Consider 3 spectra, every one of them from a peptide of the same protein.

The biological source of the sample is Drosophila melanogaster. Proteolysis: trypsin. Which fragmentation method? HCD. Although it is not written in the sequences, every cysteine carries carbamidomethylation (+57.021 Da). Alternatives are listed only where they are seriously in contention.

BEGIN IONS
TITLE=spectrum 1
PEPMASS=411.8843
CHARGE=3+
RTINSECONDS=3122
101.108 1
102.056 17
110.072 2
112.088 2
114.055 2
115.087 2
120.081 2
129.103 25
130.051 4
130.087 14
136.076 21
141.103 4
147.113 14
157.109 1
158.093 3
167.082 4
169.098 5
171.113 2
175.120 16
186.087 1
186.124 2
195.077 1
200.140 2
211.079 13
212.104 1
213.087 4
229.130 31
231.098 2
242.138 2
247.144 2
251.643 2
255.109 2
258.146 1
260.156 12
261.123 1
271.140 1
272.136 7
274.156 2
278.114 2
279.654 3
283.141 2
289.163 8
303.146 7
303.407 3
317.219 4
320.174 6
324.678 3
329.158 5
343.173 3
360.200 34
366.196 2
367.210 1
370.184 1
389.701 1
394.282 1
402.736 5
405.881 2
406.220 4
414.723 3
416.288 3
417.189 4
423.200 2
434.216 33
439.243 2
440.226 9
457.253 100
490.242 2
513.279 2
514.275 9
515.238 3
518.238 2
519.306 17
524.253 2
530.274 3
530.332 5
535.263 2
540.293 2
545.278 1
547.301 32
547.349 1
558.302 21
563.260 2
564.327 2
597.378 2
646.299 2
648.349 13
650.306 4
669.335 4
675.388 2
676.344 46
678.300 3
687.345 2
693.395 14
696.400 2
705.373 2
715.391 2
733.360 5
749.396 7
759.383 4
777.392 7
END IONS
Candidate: YRNLETPANR
How sure: almost certain
Matched peaks: 457.253 is y4; 676.344 is b5; 360.200 is y3; 434.216 is b3; 547.301 is b4; 229.130 is y4(2+); 558.302 is y5; 136.076 is imm Y; 519.306 is a4; 102.056 is imm E; 175.120 is y1; 648.349 is a5; 440.226 is y4-NH3; 289.163 is y2; 272.136 is y2-NH3; 749.396 is a6; 777.392 is b6; 303.146 is b2-NH3; 320.174 is b2; 169.098 is internal PA; 759.383 is b6-H2O; 669.335 is y6-H2O; 406.220 is a3; 141.103 is internal PA-CO; 213.087 is internal ET-H2O; 417.189 is b3-NH3; 158.093 is y1-NH3; 343.173 is y3-NH3; 279.654 is y5(2+); 112.088 is imm R-NH3; 540.293 is y5-H2O; 687.345 is y6; 283.141 is internal PAN; 513.279 is internal RNLE; 231.098 is internal ET; 405.881 is p-H2O(3+); 439.243 is y4-H2O; 274.156 is b4(2+); 186.087 is internal AN; 157.109 is y1-H2O; 271.140 is y5-NH3(2+)

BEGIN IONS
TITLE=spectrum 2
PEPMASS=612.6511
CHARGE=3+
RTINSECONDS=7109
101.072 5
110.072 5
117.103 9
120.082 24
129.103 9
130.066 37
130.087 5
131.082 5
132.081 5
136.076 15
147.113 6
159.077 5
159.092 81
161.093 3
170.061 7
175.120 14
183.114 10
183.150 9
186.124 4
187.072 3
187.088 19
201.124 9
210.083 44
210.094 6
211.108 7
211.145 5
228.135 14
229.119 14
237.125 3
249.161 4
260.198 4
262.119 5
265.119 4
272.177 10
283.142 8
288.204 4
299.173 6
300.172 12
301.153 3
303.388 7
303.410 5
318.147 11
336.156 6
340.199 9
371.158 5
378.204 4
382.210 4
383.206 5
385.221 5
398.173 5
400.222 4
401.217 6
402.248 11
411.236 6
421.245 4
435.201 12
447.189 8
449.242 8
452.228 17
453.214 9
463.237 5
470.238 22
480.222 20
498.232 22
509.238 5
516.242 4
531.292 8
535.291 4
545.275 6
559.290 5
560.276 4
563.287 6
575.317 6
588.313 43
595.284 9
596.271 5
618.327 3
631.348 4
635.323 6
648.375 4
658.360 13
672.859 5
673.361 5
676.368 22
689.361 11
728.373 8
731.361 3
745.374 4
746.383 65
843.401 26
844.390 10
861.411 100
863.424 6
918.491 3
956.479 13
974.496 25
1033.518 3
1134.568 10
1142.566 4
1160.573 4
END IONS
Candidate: VQATYLWIDGTGENIR
How sure: almost certain
Matched peaks: 861.411 is y8; 159.092 is imm W; 746.383 is y7; 588.313 is y5; 843.401 is y8-H2O; 974.496 is y9; 676.368 is b6; 136.076 is imm Y; 228.135 is b2; 229.119 is internal ID; 175.120 is y1; 956.479 is y9-H2O; 658.360 is b6-H2O; 300.172 is internal LW; 318.147 is internal ATY-H2O; 402.248 is y3; 689.361 is y6; 844.390 is y8-NH3; 272.177 is internal LW-CO; 201.124 is internal ID-CO; 728.373 is y7-H2O; 283.142 is internal QAT-H2O; 449.242 is internal ATYL; 531.292 is y4; 211.108 is b2-NH3; 299.173 is b3; 545.275 is b5-H2O; 563.287 is b5; 336.156 is internal ATY; 131.082 is internal GT-CO; 101.072 is imm Q; 463.237 is internal YLW; 385.221 is y3-NH3; 159.077 is internal GT; 400.222 is b4; 265.119 is internal TY; 288.204 is y2; 648.375 is a6; 1142.566 is y10-H2O; 1160.573 is y10; 382.210 is b4-H2O; 535.291 is a5; 378.204 is internal TYL; 237.125 is internal TY-CO; 301.153 is internal QAT; 187.072 is internal GE

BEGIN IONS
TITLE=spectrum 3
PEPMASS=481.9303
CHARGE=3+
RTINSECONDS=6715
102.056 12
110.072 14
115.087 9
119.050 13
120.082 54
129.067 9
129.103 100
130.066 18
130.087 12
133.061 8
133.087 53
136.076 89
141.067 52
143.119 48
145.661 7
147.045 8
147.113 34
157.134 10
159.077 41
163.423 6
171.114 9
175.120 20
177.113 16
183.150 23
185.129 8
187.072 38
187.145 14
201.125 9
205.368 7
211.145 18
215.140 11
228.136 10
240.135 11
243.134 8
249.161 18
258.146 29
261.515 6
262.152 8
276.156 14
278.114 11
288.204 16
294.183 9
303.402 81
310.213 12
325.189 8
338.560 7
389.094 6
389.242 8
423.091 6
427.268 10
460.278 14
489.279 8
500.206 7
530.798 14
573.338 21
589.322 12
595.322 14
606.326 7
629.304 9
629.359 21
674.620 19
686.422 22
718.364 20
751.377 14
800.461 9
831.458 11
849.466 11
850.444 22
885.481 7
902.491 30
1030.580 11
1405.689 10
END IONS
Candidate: ADGGIKAIEEAIEK
How sure: almost certain
Matched peaks: 129.103 is y1-H2O; 159.077 is a2; 187.072 is b2; 147.113 is y1; 902.491 is y8; 258.146 is y2-H2O; 629.359 is y12(2+); 718.364 is y6; 595.322 is b7-H2O; 460.278 is y4; 276.156 is y2; 589.322 is y5; 130.087 is y1-NH3; 102.056 is imm E; 831.458 is y7; 1030.580 is y9; 228.136 is internal GGI; 389.242 is y3

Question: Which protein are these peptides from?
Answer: Glutamine synthetase 1, mitochondrial (Gs1, P20477).

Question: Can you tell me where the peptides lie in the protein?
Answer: YRNLETPANR (52-61), VQATYLWIDGTGENIR (62-77), ADGGIKAIEEAIEK (299-312).

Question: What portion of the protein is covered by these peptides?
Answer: The protein has 399 residues and they cover 40 of them (10%).